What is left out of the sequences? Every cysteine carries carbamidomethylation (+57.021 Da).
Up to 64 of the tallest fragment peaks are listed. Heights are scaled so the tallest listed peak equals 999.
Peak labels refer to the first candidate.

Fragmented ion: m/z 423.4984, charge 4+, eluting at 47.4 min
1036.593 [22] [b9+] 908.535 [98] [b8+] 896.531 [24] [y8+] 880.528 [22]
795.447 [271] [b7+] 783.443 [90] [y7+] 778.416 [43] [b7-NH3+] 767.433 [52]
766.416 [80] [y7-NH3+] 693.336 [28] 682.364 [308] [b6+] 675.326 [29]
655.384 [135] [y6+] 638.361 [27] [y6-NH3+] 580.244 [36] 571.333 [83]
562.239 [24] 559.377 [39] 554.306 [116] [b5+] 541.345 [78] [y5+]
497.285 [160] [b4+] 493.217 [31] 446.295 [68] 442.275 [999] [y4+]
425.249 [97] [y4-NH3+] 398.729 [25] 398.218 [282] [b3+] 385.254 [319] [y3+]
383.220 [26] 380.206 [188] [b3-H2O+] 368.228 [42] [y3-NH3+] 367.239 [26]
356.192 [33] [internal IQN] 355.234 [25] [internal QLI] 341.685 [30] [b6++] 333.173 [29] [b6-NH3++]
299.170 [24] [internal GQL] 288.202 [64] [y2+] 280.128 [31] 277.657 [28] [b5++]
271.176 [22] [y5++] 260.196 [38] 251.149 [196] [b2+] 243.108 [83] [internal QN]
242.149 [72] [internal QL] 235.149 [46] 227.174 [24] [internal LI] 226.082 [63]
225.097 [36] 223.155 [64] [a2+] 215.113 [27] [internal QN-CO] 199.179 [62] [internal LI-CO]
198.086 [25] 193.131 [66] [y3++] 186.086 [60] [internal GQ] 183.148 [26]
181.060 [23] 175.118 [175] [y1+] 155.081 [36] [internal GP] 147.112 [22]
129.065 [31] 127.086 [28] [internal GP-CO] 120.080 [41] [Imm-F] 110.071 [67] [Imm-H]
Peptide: HLFVGQLIQNVGPIR
Match probability: 0.99
Alternative assignments: -
Molecular formula: C78H127N23O19; Theoretical neutral mass: 1689.9679 Da; Explained intensity: 85%; Cleavages seen: 13 of 14; Residues whose order the peaks leave open: H1-L2

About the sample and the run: Sample origin: Homo sapiens. Cleaved with trypsin. These are HCD spectra.